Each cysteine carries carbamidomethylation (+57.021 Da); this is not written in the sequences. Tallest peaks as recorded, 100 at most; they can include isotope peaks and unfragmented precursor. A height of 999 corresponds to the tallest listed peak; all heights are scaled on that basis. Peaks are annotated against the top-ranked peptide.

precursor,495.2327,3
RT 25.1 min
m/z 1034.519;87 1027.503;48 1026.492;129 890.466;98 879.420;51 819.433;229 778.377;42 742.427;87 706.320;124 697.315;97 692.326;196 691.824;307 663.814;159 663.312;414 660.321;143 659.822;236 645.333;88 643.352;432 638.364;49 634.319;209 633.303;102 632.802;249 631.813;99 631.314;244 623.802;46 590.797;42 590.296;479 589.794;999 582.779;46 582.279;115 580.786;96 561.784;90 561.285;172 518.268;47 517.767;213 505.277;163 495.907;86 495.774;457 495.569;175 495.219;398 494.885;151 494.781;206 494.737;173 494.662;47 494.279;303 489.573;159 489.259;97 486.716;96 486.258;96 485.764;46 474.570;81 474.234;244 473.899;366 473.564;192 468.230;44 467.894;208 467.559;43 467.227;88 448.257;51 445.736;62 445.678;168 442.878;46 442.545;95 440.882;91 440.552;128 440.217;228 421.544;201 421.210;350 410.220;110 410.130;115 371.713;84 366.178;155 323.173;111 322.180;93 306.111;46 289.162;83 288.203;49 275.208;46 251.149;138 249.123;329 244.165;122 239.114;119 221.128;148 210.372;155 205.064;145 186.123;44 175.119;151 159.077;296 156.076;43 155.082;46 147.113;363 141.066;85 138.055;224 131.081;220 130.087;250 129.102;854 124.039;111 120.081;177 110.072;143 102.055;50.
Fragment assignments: 147.113 y1 +K, 448.257 y4 +GPF, 505.277 y5 +G, 634.319 y6 +E, 819.433 y8 +GK, 410.220 y8++, 890.466 y9 +A, 445.736 y9++, 489.259 y10++ +S, 1034.519 y11 +G, 517.767 y11++, 561.285 y12++ +S, 589.794 y13++ +G, 663.312 y14++ +M[Oxidation], 442.545 y14+++, 691.824 y15++ +G, 159.077 b2 +TG, 306.111 b3 +M[Oxidation], 129.102 y1-H2O, 130.087 y1-NH3, 580.786 y13-H2O++, 631.314 y14-CH4SO++, 659.822 y15-CH4SO++, 141.066 b2-H2O, 131.081 a2, 473.899 precursor-CH4SO+++, 102.055 Imm-E, 120.081 Imm-F, 442.878 y14+++ isotope, 474.234 precursor-CH4SO+++ isotope, 474.570 precursor-CH4SO+++ 2nd isotope, 518.268 y11++ isotope, 561.784 y12++ isotope, 590.296 y13++ isotope, 590.797 y13++ 2nd isotope, 631.813 y14-CH4SO++ isotope, 660.321 y15-CH4SO++ isotope, 663.814 y14++ isotope, 692.326 y15++ isotope
Candidate: TGM[Oxidation]GSGSAGKEGGPFK, 99%
Modified residues: oxidation on M3
Molecular formula: C61H98N18O23S
Error: -0.7 ppm
Bond coverage: 12 of 15
Measured neutral mass: 1482.676 Da
Order not shown by the fragments: G9-K10, G13-F15

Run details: The analysed material came from Homo sapiens. Sample conditions: material: cultured breast cancer cells. Digest: trypsin. Note that fragmentation was by HCD.